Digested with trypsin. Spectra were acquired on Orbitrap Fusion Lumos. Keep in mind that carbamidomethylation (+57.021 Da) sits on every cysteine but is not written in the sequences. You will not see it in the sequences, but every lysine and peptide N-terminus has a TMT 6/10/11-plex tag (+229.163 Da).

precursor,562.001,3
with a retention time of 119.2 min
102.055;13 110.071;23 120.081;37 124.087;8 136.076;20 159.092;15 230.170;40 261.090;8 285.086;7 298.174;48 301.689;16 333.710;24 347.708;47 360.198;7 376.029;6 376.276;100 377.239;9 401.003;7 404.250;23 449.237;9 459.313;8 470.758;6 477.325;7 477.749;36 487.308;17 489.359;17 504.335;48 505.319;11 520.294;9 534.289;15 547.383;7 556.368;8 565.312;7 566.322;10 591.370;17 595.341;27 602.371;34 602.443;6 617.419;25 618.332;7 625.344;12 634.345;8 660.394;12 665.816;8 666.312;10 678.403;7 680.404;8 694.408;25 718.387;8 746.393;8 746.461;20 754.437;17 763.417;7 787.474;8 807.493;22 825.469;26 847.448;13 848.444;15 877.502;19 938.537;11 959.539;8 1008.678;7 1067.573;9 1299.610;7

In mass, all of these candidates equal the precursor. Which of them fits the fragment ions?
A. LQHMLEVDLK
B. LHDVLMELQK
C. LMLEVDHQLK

Candidate B.

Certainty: 99%
Fragment ions: 376.28 -> y1, 504.34 -> y2, 298.17 -> b3++, 347.71 -> b4++, 230.17 -> intact tag, 595.34 -> b3, 617.42 -> y3, 694.41 -> b4, 110.07 -> immonium H, 404.25 -> b5++, 807.49 -> b5, 746.46 -> y4, 877.50 -> y5, 487.31 -> y2-NH3, 534.29 -> b7++, 102.06 -> immonium E, 938.54 -> b6, 1067.57 -> b7, 261.09 -> internal-ME